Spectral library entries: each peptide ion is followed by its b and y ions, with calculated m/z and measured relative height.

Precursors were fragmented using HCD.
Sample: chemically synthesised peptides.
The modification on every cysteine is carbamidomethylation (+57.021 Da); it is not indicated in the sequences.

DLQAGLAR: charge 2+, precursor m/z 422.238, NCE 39
[175.119]=6001 (y1)
[246.156]=2800 (y2)
[357.177]=500 (b3)
[359.240]=800 (y3)
[416.262]=7402 (y4)
[487.299]=10000 (y5)
[598.320]=3799 (b6)
[615.357]=5801 (y6)

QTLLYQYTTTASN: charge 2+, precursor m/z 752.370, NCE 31
[133.061]=6201 (y1)
[220.093]=10000 (y2)
[230.114]=2300 (b2)
[291.130]=1899 (y3)
[343.198]=2400 (b3)
[392.178]=1200 (y4)
[456.282]=2000 (b4)
[493.225]=1000 (y5)
[619.345]=1500 (b5)
[747.404]=1899 (b6)
[910.467]=1400 (b7)
[1011.515]=600 (b8)

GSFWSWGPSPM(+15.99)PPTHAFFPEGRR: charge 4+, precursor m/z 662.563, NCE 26
[175.119]=204 (y1)
[194.624]=102 (y3(2+))
[292.129]=510 (b3)
[381.206]=102 (y6(2+))
[471.246]=408 (y12(3+))
[478.208]=612 (b4)
[552.609]=10000 (y14(3+))
[565.241]=1021 (b5)
[581.619]=714 (y15(3+))
[613.970]=5205 (y16(3+))
[632.977]=6938 (y17(3+))
[657.839]=714 (y11(2+))
[695.004]=2041 (y18(3+))
[706.365]=5713 (y12(2+))
[724.014]=919 (y19(3+))
[751.320]=510 (b6)
[761.405]=204 (y6)
[779.883]=612 (y13(2+))
[808.341]=408 (b7)
[828.409]=3774 (y14(2+))
[871.925]=1735 (y15(2+))
[908.474]=204 (y7)
[920.452]=1327 (y16(2+))
[948.962]=2347 (y17(2+))
[1042.002]=102 (y18(2+))

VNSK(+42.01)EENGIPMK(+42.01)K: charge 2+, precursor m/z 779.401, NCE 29
[147.113]=500 (y1)
[214.119]=700 (b2)
[301.151]=400 (b3)
[317.218]=1300 (y2)
[448.259]=300 (y3)
[471.256]=100 (b4)
[545.312]=10000 (y4)
[600.299]=200 (b5)
[658.396]=300 (y5)
[672.845]=200 (y11(2+))
[715.417]=800 (y6)
[729.341]=300 (b6)
[829.460]=700 (y7)
[900.406]=500 (b8)
[958.503]=1100 (y8)
[1013.490]=400 (b9)
[1087.545]=1300 (y9)
[1257.651]=300 (y10)
[1344.683]=800 (y11)

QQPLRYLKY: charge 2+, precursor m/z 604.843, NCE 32
[182.081]=1100 (y1)
[257.124]=1400 (b2)
[310.176]=1200 (y2)
[450.259]=100 (b7(2+))
[476.784]=700 (y7(2+))
[514.306]=300 (b8(2+))
[742.425]=400 (y5)
[786.426]=200 (b6)
[855.509]=600 (y6)
[899.510]=1000 (b7)
[952.561]=10000 (y7)
[1027.605]=200 (b8)
[1080.620]=200 (y8)

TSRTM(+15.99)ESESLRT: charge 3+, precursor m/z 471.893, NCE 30
[120.066]=2200 (y1)
[189.087]=1300 (b2)
[276.167]=900 (y2)
[297.139]=1300 (b5(2+))
[345.188]=800 (b3)
[361.661]=1200 (b6(2+))
[389.251]=1600 (y3)
[405.177]=1300 (b7(2+))
[446.236]=900 (b4)
[476.283]=10000 (y4)
[593.271]=2400 (b5)
[605.325]=6899 (y5)
[613.296]=2200 (y10(2+))
[647.806]=1700 (b11(2+))
[656.812]=3899 (y11(2+))
[692.357]=3501 (y6)
[809.346]=700 (b7)
[821.400]=1000 (y7)

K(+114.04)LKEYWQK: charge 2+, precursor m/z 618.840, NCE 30
[147.113]=8198 (y1)
[275.171]=4199 (y2)
[356.229]=3799 (b2)
[441.229]=1000 (y6(2+))
[461.251]=2400 (y3)
[481.758]=2900 (b6(2+))
[484.324]=1700 (b3)
[545.788]=3501 (b7(2+))
[613.367]=3401 (b4)
[624.314]=3701 (y4)
[753.357]=2900 (y5)
[776.430]=6099 (b5)
[881.452]=10000 (y6)
[962.509]=8901 (b6)
[994.536]=3301 (y7)
[1090.568]=6099 (b7)

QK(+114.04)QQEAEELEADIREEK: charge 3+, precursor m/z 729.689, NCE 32
[147.113]=1600 (y1)
[276.155]=1100 (y2)
[337.695]=1700 (y5(2+))
[371.204]=1200 (b2)
[378.685]=400 (b5(2+))
[405.198]=1100 (y3)
[430.727]=1300 (y7(2+))
[478.725]=600 (b7(2+))
[495.249]=1400 (y8(2+))
[499.262]=1400 (b3)
[543.247]=800 (b8(2+))
[551.791]=2000 (y9(2+))
[561.299]=1500 (y4)
[616.312]=1300 (y10(2+))
[674.383]=8701 (y5)
[680.833]=900 (y11(2+))
[716.352]=2100 (y12(2+))
[756.363]=200 (b5)
[780.873]=1899 (y13(2+))
[789.410]=4199 (y6)
[827.401]=1300 (b6)
[844.902]=1500 (y14(2+))
[860.447]=7998 (y7)
[908.932]=1801 (y15(2+))
[956.443]=1500 (b7)
[989.490]=10000 (y8)
[1030.000]=400 (y16(2+))
[1085.486]=1300 (b8)
[1102.574]=5298 (y9)
[1231.616]=2800 (y10)
[1360.659]=1400 (y11)
[1431.696]=800 (y12)
[1560.739]=300 (y13)

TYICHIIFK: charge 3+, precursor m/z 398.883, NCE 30
[147.113]=10000 (y1)
[204.136]=200 (y3(2+))
[265.118]=2200 (b2)
[294.181]=8901 (y2)
[329.208]=2100 (y5(2+))
[407.265]=4199 (y3)
[409.223]=9399 (y6(2+))
[465.765]=5698 (y7(2+))
[520.349]=3401 (y4)
[547.297]=1300 (y8(2+))
[657.408]=6602 (y5)
[675.292]=300 (b5)
[788.376]=300 (b6)
[817.439]=10000 (y6)
[930.523]=900 (y7)

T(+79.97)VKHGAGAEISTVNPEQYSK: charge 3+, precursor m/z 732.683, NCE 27
[147.113]=400 (y1)
[234.145]=900 (y2)
[281.090]=200 (b2)
[376.185]=1100 (y6(2+))
[397.208]=1000 (y3)
[433.206]=900 (y7(2+))
[466.205]=1200 (b9(2+))
[482.740]=300 (y8(2+))
[522.747]=1100 (b10(2+))
[525.267]=800 (y4)
[533.264]=300 (y9(2+))
[566.263]=600 (b11(2+))
[576.780]=500 (y10(2+))
[616.787]=1000 (b12(2+))
[633.322]=700 (y11(2+))
[654.309]=600 (y5)
[666.321]=1100 (b13(2+))
[723.343]=1400 (b14(2+))
[733.362]=4299 (y13(2+))
[751.362]=9702 (y6)
[802.361]=200 (b8)
[865.405]=10000 (y7)
[894.432]=400 (y17(2+))
[900.420]=200 (b17(2+))
[931.403]=900 (b9)
[958.479]=600 (y18(2+))
[964.473]=3201 (y8)
[981.951]=200 (b18(2+))
[1044.487]=500 (b10)
[1065.521]=2600 (y9)
[1131.519]=200 (b11)
[1152.553]=4399 (y10)
[1232.567]=100 (b12)
[1265.637]=600 (y11)

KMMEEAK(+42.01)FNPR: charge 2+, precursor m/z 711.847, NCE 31
[175.119]=300 (y1)
[260.143]=900 (b2)
[272.172]=1400 (y2)
[386.215]=900 (y3)
[391.183]=700 (b3)
[520.226]=300 (b4)
[533.283]=1500 (y4)
[649.268]=400 (b5)
[703.389]=1700 (y5)
[720.305]=300 (b6)
[774.426]=3601 (y6)
[890.411]=400 (b7)
[903.468]=3799 (y7)
[1032.511]=4600 (y8)
[1037.479]=200 (b8)
[1151.522]=500 (b9)
[1163.551]=10000 (y9)
[1294.592]=6499 (y10)